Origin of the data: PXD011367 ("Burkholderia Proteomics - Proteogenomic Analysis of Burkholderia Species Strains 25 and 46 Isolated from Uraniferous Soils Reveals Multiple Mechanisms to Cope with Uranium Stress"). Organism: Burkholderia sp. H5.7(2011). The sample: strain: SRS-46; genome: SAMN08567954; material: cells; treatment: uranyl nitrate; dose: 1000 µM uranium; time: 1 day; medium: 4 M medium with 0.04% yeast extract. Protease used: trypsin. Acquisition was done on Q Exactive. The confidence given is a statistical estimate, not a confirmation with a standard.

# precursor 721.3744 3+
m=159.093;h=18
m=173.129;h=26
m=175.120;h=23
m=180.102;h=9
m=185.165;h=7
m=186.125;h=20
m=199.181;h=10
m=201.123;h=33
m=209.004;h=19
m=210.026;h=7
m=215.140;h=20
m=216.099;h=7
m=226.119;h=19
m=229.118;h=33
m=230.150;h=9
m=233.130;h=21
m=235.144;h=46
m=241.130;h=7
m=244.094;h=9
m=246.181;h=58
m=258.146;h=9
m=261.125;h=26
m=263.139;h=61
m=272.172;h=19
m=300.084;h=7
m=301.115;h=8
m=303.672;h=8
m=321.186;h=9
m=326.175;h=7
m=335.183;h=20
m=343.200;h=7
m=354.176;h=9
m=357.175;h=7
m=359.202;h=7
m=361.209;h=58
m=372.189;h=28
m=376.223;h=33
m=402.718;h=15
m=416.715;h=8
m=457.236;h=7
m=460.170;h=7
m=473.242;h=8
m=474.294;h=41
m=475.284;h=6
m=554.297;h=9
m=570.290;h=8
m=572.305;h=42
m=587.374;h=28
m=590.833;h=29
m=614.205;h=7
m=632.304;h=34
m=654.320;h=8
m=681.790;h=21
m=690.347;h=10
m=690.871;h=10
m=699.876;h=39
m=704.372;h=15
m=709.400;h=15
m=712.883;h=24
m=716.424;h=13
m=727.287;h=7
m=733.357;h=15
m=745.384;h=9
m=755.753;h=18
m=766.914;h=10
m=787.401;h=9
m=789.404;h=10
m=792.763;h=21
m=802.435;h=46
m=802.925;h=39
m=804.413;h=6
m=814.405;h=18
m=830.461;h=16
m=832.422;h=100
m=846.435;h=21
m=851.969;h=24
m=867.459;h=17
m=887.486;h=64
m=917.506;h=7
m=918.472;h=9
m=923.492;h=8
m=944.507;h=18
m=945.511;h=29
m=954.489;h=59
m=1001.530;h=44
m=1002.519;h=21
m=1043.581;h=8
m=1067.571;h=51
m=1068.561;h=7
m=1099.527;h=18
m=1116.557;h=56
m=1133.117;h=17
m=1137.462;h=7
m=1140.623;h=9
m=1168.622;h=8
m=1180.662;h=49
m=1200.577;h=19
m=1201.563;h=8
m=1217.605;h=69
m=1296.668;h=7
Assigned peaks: 246.181 is y_2 +VK | 361.209 is y_3 +D | 474.294 is y_4 +I | 587.374 is y_5 +I | 716.424 is y_6 +E | 830.461 is y_7 +N | 887.486 is y_8 +G | 1001.530 is y_9 +N | 1116.557 is y_10 +D | 1217.605 is y_11 +T | 201.123 is b_2 +VT | 572.305 is b_6 | 335.183 is b_7(2+) +P | 832.422 is b_8 +Y | 416.715 is b_8(2+) | 945.511 is b_9 +I | 343.200 is y_3-H2O | 1099.527 is y_10-NH3 | 1200.577 is y_11-NH3 | 554.297 is b_6-H2O | 326.175 is b_7-H2O(2+) | 814.405 is b_8-H2O | 173.129 is a_2 | 917.506 is a_9 | 226.119 is GAP internal | 244.094 is DGA internal | 301.115 is GNE internal | 357.175 is NEI internal | 372.189 is KDGA internal
Potential peptides:
1. VTKDGAPYITDNGNEIIDVK (very strong, 99%)
Modified residues: none | Calculated monoisotopic mass: 2161.0903 Da | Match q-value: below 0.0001 | Neutral mass: 2161.101 Da | Order not shown by the fragments: V1-T2, K3-A6, V19-K20